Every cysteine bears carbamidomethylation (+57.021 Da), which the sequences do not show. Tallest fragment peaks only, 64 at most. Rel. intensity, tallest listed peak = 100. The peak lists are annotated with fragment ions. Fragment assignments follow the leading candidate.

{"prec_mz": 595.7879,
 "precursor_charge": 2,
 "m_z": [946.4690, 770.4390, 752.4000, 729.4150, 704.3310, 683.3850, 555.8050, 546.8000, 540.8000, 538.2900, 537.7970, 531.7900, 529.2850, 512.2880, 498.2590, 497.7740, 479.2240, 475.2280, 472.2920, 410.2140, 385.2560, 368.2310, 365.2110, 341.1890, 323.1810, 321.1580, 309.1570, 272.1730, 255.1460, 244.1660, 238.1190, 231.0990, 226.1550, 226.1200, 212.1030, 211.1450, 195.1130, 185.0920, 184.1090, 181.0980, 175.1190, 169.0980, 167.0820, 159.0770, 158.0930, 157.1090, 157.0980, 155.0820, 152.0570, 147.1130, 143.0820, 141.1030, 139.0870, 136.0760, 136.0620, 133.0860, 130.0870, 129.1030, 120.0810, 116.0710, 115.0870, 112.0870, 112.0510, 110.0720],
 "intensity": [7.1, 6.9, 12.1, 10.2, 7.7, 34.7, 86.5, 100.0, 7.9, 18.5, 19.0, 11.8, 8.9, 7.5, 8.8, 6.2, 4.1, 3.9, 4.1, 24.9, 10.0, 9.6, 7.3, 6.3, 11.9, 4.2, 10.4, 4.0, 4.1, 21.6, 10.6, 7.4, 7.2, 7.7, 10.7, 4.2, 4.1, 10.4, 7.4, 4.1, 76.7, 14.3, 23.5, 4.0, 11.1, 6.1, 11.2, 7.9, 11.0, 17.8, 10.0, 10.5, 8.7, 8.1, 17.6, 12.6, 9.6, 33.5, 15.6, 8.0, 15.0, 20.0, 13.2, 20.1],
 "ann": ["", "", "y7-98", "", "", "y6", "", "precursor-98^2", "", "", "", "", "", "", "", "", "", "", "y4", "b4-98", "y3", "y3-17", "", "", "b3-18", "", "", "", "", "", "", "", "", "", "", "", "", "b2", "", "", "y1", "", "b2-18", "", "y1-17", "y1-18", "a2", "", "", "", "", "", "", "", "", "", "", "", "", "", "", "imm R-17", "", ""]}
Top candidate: SPRS(ph)PNSPLR
Conf.: highly likely
Runners-up: S(ph)PRSPNSPLR - less likely
Molecular formula: C46H80N17O18P; Explained intensity: 39%; Protein's organism: Neurospora crassa; Precursor neutral mass: 1189.561 Da; Residues whose order the peaks leave open: S1-P2, R3-S4, P5-N6, P8-L9

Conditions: The sample originates from Neurospora crassa. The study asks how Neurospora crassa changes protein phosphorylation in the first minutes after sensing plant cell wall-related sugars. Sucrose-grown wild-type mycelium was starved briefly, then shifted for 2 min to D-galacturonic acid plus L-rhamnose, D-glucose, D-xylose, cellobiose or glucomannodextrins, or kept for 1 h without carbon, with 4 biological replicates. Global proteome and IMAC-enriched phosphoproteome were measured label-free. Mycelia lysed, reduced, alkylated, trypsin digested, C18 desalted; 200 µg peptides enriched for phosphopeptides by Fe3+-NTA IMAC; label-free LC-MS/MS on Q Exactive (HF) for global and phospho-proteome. Sample details: strain: FGSC 2489; genotype: wild type; medium: Vogel's salts, pre-grown on 2% sucrose; treatment: D-glucose; dose: 2 mM; time: 2 minute; extract: IMAC phosphopeptide enrichment. Proteins were digested with trypsin.